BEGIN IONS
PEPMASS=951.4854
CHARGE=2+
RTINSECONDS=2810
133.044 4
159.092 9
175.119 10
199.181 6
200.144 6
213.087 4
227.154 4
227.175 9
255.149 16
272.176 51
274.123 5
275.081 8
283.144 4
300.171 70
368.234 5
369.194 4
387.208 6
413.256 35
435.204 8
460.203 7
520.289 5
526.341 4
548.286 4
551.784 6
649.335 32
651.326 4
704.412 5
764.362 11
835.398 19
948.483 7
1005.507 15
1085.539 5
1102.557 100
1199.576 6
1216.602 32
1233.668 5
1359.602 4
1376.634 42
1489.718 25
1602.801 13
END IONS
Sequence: WLLLC[Carbamidomethyl]NPGLADTIMER
Assignment confidence: 0.99
Modifications: carbamidomethylation on C5
Molecular formula: C84H136N22O24S2
Monoisotopic mass: 1900.9539 Da
Precursor mass error: +1.2 ppm
Intensity explained: 89%
Observed mass: 1900.956 Da
Stretches of unproven order: W1-L2, M14-E15
Marked peaks:
y10	1102.557
b2	300.171
a2	272.176
y12	1376.634
b3	413.256
y5	649.335
y11	1216.602
y13	1489.718
y7	835.398
y9	1005.507
y14	1602.801
y6	764.362
y1	175.119
Imm-W	159.092
internal LL	227.175
y3	435.204
internal C[Carbamidomethyl]N	275.081
y8	948.483
internal LL-CO	199.181
y10(2+)	551.784
y11-NH3	1199.576
internal LLC[Carbamidomethyl]	387.208
internal LC[Carbamidomethyl]	274.123
y10-NH3	1085.539
b4	526.341
y4	548.286
Imm-C(cam)	133.044
y12-NH3	1359.602

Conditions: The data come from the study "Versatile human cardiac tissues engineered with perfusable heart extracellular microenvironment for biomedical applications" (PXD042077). The biological material was derived from Sus scrofa domesticus. The sample: material: decellularized heart extracellular matrix hydrogel. Digested with trypsin. MS2 spectra: HCD, acquired on Q Exactive HF.